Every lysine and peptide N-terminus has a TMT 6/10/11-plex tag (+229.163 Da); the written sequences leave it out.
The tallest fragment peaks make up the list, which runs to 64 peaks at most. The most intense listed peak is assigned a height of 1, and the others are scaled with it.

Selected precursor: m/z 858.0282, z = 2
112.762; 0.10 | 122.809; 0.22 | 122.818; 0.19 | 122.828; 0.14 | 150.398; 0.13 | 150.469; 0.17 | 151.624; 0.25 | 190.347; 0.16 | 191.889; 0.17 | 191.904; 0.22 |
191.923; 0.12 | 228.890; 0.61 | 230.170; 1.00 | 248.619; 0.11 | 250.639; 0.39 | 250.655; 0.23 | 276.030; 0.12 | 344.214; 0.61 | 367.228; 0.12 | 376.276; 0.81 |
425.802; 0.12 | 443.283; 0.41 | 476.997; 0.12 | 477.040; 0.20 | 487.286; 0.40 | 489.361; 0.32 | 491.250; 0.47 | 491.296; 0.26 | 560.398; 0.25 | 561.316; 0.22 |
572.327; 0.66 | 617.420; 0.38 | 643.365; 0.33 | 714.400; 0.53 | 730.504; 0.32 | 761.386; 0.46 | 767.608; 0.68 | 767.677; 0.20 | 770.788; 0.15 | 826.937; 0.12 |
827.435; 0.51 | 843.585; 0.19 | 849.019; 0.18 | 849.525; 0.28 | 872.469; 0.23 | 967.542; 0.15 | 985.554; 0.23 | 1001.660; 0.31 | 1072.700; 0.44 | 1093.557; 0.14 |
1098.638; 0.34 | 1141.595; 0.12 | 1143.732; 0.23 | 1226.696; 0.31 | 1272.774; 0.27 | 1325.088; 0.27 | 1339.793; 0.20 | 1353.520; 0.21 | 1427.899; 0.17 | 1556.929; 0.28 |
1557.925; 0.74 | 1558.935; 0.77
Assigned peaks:
y1 +K 376.276
y2 +I 489.361
y3 +A 560.398
y4 +G 617.420
y5 +I 730.504
y6 +I 843.585
y8 +GT 1001.660
y9 +A 1072.700
y10 +A 1143.732
y11 +E 1272.774
b1 +N 344.214
b2 +V 443.283
b3 +E 572.327
b4 +A 643.365
b5 +A 714.400
b7 +GT 872.469
b8 +I 985.554
b9 +I 1098.638
b11 +GA 1226.696
b8-H2O 967.542
precursor-H2O²⁺ 849.019
tag ion 230.170
precursor-H2O²⁺+i 849.525
What it could be:
1) NVEAAGTIIGAIK - 0.99
Monoisotopic mass: 1714.0395 Da | Precursor error: +1.4 ppm | Intensity explained: 46% | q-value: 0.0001 | Measured neutral mass: 1714.042 Da | Order taken from the database: G6-T7

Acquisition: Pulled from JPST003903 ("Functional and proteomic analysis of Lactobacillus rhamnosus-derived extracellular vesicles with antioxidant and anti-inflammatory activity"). The origin of the sample is Lacticaseibacillus rhamnosus. Experimental condition: strain: BS-Pro-8 (KCTC 15876BP); material: bacterial vesicles (extracellular vesicles and cell-derived vesicles, pooled); method: TMT 6-plex, nano-LC C18, Orbitrap Exploris 480; tmt channels: extracellular vesicles and cell-derived vesicles. The digest was prepared with trypsin. Precursors were fragmented using HCD.